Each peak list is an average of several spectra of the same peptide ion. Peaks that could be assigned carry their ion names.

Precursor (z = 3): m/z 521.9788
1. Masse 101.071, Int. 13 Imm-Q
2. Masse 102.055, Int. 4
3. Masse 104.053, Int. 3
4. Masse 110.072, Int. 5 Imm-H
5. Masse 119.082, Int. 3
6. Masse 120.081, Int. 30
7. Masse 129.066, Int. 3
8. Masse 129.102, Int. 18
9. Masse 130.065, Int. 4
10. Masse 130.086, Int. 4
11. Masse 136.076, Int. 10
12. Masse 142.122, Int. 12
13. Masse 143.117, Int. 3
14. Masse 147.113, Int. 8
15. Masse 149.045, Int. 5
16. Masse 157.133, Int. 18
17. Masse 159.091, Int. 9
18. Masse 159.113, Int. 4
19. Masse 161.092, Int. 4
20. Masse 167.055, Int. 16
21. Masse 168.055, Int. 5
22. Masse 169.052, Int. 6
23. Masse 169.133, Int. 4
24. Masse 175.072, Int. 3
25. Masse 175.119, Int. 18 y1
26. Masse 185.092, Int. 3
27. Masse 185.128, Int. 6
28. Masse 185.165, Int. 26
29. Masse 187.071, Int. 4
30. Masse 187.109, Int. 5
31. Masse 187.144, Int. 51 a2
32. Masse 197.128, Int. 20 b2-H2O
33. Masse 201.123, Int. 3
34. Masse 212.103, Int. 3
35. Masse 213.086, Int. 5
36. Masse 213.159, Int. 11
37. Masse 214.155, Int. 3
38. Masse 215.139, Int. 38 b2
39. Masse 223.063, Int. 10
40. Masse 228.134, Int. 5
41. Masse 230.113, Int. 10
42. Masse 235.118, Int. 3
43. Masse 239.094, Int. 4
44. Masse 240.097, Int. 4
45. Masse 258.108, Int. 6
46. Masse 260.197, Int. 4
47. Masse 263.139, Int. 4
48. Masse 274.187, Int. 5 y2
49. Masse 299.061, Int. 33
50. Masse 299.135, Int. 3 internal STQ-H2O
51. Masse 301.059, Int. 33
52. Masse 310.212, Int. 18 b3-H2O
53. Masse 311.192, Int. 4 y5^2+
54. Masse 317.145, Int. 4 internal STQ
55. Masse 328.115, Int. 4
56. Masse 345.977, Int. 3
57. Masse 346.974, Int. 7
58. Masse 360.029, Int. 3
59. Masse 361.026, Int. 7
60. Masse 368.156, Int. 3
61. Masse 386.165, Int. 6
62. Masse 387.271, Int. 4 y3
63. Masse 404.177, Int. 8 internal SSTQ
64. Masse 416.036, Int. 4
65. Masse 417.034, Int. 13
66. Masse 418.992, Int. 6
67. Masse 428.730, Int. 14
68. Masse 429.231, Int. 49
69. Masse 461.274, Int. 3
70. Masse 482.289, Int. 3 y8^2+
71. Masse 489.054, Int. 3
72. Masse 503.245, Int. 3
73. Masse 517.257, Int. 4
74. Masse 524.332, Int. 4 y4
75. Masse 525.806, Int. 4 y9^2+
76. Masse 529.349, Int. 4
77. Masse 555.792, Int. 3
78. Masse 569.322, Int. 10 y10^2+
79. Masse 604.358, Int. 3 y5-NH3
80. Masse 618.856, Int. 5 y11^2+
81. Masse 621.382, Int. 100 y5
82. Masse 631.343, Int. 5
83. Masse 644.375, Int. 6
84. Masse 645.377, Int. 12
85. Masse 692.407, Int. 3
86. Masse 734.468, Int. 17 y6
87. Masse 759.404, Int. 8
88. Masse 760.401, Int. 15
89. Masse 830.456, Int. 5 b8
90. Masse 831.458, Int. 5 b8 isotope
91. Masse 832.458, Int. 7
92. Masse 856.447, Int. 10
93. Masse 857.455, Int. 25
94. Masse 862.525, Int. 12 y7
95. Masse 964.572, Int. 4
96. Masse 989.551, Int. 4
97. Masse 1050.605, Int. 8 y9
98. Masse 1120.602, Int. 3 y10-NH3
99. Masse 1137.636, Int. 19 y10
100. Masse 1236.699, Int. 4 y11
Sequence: ITIVSSTQIPHIVR (confidence 0.99)
Elemental formula: C70H122N20O20; Matched intensity: 40%; Protein: Putative xanthine dehydrogenase molybdenum-binding subunit XdhA (xdhA, Q46799); Location: 199-212; Organism: Escherichia coli; Order not shown by the fragments: I1-T2

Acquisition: Sample species: Escherichia coli. The data were collected using HCD fragmentation.